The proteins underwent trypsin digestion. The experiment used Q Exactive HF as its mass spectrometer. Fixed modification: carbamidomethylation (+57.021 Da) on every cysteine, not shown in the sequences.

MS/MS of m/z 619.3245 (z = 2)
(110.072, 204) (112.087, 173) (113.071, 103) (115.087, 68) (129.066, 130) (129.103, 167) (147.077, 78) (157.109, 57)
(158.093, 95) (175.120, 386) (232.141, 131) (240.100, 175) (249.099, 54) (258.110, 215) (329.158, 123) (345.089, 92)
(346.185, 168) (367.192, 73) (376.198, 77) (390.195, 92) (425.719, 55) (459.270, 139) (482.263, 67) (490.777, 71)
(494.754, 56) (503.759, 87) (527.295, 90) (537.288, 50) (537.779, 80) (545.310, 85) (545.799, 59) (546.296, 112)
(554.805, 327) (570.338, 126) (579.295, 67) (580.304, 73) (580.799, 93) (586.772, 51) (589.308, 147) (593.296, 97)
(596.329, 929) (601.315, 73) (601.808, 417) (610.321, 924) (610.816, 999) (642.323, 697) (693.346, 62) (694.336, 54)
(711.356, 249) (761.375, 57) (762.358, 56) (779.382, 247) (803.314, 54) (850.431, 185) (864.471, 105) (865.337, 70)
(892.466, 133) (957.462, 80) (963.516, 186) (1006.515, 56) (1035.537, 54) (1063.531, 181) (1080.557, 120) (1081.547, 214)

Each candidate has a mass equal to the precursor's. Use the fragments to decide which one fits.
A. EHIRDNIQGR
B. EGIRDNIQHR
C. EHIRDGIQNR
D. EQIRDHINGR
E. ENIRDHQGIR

EQIRDHINGR, candidate D. b and y ion matches: 6 for A, 3 for B, 3 for C, 17 for D and 3 for E.

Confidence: 99%
Peaks accounted for: y1 (175.120) | y2 (232.141) | y3 (346.185) | y4 (459.270) | y5 (596.329) | y6 (711.356) | y8^2 (490.777) | y9^2 (554.805) | b2 (258.110) | b4 (527.295) | b5 (642.323) | b6 (779.382) | b6^2 (390.195) | b7 (892.466) | b8 (1006.515) | b8^2 (503.759) | b9 (1063.531) | y1-H2O (157.109) | y1-NH3 (158.093) | y3-NH3 (329.158) | y6-H2O (693.346) | y6-NH3 (694.336) | y7-NH3 (850.431) | y7-NH3^2 (425.719) | y8-NH3 (963.516) | y8-NH3^2 (482.263) | y9-H2O^2 (545.799) | y9-NH3^2 (546.296) | b2-H2O (240.100) | b6-H2O (761.375) | b6-NH3 (762.358) | b8-H2O^2 (494.754) | a7 (864.471) | a9 (1035.537) | parent-H2O^2 (610.321) | parent-NH3^2 (610.816) | imm(H) (110.072) | imm(R-NH3) (112.087)